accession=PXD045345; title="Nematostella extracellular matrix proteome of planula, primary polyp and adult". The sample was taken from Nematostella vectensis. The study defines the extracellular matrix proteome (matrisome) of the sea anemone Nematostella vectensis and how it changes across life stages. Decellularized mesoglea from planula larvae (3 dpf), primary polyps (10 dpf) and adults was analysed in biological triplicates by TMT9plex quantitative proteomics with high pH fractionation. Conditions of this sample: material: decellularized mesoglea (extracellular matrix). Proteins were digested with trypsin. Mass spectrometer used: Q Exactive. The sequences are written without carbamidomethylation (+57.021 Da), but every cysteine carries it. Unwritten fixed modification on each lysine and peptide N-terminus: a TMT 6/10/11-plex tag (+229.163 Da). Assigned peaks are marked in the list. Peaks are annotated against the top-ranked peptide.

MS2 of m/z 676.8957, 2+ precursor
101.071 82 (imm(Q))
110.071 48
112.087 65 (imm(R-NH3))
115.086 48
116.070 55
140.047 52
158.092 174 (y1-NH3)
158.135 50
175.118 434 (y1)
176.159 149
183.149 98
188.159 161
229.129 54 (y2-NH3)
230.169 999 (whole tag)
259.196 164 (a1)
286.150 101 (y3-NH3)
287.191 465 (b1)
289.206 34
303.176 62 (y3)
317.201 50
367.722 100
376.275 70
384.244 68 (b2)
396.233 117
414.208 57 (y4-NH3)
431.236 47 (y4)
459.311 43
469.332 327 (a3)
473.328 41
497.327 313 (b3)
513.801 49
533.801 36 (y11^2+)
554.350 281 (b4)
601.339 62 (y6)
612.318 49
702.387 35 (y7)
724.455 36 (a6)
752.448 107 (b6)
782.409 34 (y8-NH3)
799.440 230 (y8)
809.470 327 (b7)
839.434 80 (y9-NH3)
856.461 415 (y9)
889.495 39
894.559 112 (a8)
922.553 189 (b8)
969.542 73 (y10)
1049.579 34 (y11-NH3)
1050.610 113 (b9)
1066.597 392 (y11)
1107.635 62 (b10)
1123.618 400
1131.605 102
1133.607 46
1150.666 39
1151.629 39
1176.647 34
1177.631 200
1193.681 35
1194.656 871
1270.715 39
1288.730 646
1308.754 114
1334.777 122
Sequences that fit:
1. GPIGPTGLQGAR: 99%
PTMs: only the fixed ones
Formula: C56[13C]4H102N17[15N]O17
Calculated monoisotopic mass: 1351.7775 Da
Error: -0.5 ppm
Share of listed intensity explained: 60%
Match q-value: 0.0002
Source protein: Fibrillar collagen NC1 domain-containing protein (NEMVEDRAFT_v1g240903, A7RV65)
Location: 462-473
Organism: Nematostella vectensis
Measured neutral mass: 1351.777 Da